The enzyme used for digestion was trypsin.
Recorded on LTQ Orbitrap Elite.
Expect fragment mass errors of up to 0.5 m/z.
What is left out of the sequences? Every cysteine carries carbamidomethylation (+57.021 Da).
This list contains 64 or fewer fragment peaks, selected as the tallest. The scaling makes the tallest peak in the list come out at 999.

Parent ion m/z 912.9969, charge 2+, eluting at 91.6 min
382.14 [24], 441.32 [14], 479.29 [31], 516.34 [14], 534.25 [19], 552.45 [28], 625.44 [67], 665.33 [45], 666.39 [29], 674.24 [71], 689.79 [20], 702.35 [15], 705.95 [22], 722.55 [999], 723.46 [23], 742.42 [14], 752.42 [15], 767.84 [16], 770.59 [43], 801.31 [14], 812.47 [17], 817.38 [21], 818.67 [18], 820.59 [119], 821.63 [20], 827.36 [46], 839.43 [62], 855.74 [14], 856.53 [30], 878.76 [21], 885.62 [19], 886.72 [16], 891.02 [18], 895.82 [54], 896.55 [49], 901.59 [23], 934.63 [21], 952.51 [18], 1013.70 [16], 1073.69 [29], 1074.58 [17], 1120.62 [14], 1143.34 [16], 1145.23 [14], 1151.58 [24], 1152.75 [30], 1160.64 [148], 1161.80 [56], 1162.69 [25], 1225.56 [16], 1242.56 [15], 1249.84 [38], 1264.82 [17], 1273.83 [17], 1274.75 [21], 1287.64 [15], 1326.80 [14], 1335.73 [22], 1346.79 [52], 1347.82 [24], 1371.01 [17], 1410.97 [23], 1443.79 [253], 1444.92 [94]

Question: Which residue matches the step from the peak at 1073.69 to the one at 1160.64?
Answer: With a residue mass of 87.03, serine (S) matches the gap of 86.95.

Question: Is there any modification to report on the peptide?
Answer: No, none to report.

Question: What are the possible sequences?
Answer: TALEHISSIQALAGNTAK (0.99)

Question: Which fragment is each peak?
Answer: 665.33 b6 | 674.24 y7 | 705.95 y14++ | 770.59 y15++ | 839.43 b8 | 856.53 y9-NH3 | 934.63 b9-H2O | 952.51 b9 | 1073.69 y11 | 1074.58 y11 isotope | 1151.58 b11 | 1160.64 y12 | 1161.80 y12 isotope | 1335.73 b13

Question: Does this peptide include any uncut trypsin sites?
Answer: Missed sites: 0.